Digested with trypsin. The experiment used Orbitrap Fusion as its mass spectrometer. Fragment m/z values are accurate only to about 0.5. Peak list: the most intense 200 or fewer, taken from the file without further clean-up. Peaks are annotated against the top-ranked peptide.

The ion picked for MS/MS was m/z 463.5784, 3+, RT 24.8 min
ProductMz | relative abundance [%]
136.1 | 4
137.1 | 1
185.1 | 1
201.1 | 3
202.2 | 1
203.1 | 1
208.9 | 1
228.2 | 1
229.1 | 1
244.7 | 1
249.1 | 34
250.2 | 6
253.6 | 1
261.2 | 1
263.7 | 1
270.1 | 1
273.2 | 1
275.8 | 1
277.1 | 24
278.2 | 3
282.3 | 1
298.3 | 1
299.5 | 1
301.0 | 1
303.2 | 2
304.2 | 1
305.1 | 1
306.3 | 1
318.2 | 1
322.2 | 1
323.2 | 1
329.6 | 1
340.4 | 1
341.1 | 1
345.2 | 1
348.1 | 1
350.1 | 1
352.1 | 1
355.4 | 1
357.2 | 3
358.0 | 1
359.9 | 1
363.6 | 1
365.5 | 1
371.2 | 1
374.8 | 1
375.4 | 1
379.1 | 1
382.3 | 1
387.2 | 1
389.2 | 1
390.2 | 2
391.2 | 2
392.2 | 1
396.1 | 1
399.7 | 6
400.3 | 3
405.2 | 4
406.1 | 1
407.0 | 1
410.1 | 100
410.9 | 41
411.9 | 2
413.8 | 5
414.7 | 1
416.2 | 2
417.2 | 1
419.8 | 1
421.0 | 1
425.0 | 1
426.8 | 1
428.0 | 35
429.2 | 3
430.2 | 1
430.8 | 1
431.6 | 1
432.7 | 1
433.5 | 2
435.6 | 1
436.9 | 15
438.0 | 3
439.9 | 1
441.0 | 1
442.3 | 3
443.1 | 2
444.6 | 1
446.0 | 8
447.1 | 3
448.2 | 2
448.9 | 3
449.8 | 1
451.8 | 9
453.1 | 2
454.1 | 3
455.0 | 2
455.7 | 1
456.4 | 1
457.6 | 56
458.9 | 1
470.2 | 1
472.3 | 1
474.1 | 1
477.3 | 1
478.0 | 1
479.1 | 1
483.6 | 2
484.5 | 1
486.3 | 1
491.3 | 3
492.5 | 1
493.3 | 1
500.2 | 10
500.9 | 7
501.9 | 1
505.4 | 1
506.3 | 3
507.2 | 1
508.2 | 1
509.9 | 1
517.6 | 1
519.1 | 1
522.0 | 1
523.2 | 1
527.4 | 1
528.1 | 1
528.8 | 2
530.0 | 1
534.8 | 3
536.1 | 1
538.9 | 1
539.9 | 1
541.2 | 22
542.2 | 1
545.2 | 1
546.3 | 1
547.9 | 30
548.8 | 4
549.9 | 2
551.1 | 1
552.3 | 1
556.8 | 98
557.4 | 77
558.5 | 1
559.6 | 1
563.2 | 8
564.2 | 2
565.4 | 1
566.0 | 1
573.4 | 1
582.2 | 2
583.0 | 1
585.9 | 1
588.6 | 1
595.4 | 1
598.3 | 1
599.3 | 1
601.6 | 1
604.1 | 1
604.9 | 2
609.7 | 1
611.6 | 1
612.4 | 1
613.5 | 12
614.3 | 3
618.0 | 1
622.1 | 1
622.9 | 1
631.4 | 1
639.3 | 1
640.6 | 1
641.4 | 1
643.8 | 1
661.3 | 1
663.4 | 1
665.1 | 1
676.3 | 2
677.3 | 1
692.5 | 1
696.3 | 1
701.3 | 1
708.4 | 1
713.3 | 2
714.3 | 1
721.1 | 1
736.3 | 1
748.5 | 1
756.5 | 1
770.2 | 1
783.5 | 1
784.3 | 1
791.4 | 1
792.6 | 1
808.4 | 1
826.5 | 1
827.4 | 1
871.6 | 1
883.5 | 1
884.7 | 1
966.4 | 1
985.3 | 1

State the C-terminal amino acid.
Lysine, written K.

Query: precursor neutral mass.
In daltons, 1387.713, from (m/z − 1.00728) × 3.

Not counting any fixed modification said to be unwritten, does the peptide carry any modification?
No modifications to list.

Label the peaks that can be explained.
249.1 a2; 277.1 b2; 357.2 b6++; 390.2 b3; 405.2 y4; 406.1 y4 iso1; 413.8 b7++; 442.3 b8++; 457.6 prec-H2O+++; 491.3 y10-H2O++; 500.2 y10++; 506.3 y5; 507.2 y5 iso1; 547.9 y11-H2O++; 556.8 y11++; 563.2 y6; 564.2 y6 iso1; 613.5 y12++

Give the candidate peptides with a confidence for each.
YLLAHDLGTSGNK
Conf.: 99%

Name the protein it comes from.
Xylulose kinase (xylB, A0AAC9QVY4), residues 4 to 16; the same sequence is also encoded elsewhere (other genes: 1).

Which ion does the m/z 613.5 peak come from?
Peak m/z 613.5 -> y12++: the last 12 residues (LLAHDLGTSGNK), charge 2+.

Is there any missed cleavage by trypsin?
It has none.